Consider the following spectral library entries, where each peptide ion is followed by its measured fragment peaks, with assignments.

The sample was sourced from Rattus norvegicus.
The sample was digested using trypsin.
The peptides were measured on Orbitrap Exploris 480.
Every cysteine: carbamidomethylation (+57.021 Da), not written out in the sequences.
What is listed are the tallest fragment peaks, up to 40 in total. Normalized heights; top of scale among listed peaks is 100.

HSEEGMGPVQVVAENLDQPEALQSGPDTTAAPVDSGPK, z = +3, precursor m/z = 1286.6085
204.087	6.2
225.098	6.6 = b2+
226.328	72.1
227.103	16.6 = int PE
298.140	33.7 = int PEA
301.187	6.5 = y3+
388.219	23.0 = y4+
409.172	7.1
411.222	7.7 = int PEAL
483.183	9.0 = b4+
503.246	12.3 = y5+
539.282	16.2 = int PEALQ
626.309	9.4
671.242	17.2 = b6+
699.367	100.0 = y7+
728.267	14.5 = b7+
770.407	37.4 = y8+
841.441	26.4 = y9+
924.386	19.0 = b9+
942.492	18.3 = y10+
961.466	8.3
1043.536	18.8 = y11+
1052.442	28.5 = b10+
1151.514	45.1 = b11+
1250.584	46.9 = b12+
1255.617	37.7 = y13+
1312.637	39.7 = y14+
1321.620	21.7 = b13+
1399.671	54.6 = y15+
1450.664	15.8 = b14+
1510.708	17.4 = y16-NH3+
1527.736	15.6 = y16+
1564.706	7.5 = b15+
1640.813	13.8 = y17+
1677.791	8.5 = b16+
1792.822	15.2 = b17+
1920.880	26.1 = b18+
1937.945	20.5 = y20+
1937.952	13.6
2573.360	20.3
Conf.: secure, 99%